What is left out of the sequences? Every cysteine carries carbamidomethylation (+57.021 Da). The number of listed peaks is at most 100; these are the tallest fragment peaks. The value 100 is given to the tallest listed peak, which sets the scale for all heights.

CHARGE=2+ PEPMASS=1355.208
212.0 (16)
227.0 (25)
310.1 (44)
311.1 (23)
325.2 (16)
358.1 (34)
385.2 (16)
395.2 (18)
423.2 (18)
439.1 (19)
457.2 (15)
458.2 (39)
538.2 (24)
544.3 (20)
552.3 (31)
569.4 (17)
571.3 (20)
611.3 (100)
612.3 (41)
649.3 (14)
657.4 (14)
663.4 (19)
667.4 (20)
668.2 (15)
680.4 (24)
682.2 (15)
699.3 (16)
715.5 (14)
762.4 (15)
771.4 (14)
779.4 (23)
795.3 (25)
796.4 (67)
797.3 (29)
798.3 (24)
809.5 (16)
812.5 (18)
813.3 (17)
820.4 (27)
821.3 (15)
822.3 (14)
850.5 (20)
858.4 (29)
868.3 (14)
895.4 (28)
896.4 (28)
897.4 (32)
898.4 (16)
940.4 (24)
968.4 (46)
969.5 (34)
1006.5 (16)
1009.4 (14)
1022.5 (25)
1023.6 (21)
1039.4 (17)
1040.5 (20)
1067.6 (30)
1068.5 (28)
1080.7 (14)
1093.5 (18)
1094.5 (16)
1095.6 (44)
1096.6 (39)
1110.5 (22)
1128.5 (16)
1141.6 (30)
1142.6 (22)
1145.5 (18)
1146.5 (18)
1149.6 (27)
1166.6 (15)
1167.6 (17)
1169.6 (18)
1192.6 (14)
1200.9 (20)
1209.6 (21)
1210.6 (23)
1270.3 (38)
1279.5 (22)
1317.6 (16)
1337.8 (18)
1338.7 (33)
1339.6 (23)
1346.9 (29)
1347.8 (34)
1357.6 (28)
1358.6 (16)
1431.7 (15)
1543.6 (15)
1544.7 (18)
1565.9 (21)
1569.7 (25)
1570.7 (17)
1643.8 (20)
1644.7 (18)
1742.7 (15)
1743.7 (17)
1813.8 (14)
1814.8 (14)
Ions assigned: y3 = 385.2, y5 = 611.3, y7 = 796.4, y8 = 897.4, y9 = 968.4, y10 = 1067.6, y11 = 1166.6, y22^2+ = 1200.9, b3 = 310.1, b4 = 423.2, b5 = 538.2, b6 = 667.4, b8 = 895.4, b9 = 1009.4, b10 = 1145.5, b12 = 1317.6, b14 = 1543.6, y7-17 = 779.4, y11-17 = 1149.6, b6-18 = 649.3, b10-17 = 1128.5, a4 = 395.2, y5 isotope = 612.3, y7 isotope = 797.3, y8 isotope = 898.4, y9 isotope = 969.5, b14 isotope = 1544.7
Peptide: TAHLDEEVNK(+8)GDILVVATGQPEMVK(+8)
Match confidence: 99%
Chemical formula: C104[13C]12H193N27[15N]4O40S
Matched intensity: 33%
Bonds covered: 15 of 24
Taxon: Homo sapiens
Precursor neutral mass: 2708.401 Da
Residues whose order the peaks leave open: T1-H3, E7-V8, G11-D12, G19-Q20, P21-E22, M23-K25

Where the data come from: The sample comes from Homo sapiens. MS instrument: Orbitrap Fusion. The fragment scans are low resolution (about ±0.5 m/z).